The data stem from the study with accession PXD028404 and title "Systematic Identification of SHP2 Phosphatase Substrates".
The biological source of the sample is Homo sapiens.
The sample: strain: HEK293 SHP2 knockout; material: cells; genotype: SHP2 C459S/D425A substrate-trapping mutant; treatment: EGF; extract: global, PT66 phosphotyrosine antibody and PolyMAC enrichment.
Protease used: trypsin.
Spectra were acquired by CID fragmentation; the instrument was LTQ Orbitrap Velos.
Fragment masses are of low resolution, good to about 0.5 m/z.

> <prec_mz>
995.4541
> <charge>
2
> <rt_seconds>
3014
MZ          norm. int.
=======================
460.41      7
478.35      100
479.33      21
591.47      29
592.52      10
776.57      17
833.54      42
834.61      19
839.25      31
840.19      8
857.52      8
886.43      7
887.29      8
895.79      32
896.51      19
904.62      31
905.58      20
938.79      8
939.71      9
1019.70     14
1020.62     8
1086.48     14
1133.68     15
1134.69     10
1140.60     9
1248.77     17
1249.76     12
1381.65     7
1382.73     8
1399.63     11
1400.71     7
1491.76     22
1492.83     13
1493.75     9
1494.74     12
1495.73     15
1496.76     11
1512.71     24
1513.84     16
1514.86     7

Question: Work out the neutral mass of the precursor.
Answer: Take the m/z, subtract 1.00728, multiply what remains by 2, and you get 1988.894 Da.

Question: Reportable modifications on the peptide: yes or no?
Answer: Yes. Modification(s): phosphorylation on Y6.

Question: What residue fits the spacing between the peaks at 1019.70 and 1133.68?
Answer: For a gap of 113.98, the match is asparagine (N), with residue mass 114.04.

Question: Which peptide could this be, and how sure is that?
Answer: LSLGQY[Phospho]DNDAGGQLPFSK
Confidence in the match: 0.99

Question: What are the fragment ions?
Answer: 478.35 = y4+; 591.47 = y5+; 776.57 = y7+; 833.54 = y8+; 904.62 = y9+; 1019.70 = y10+; 1133.68 = y11+; 1248.77 = y12+; 1491.76 = y13+; 839.25 = y15++; 895.79 = y16++; 857.52 = b7+; 1086.48 = b9+; 1399.63 = b13+; 1512.71 = b14+; 460.41 = y4-H2O+; 1140.60 = b10-NH3+; 1381.65 = b13-H2O+; 1382.73 = b13-NH3+; 1494.74 = b14-H2O+; 1495.73 = b14-NH3+; 479.33 = y4+ iso1; 592.52 = y5+ iso1; 834.61 = y8+ iso1; 905.58 = y9+ iso1; 1020.62 = y10+ iso1; 1134.69 = y11+ iso1; 1249.76 = y12+ iso1; 1400.71 = b13+ iso1; 1492.83 = y13+ iso1; 1496.76 = b14-NH3+ iso1; 1513.84 = b14+ iso1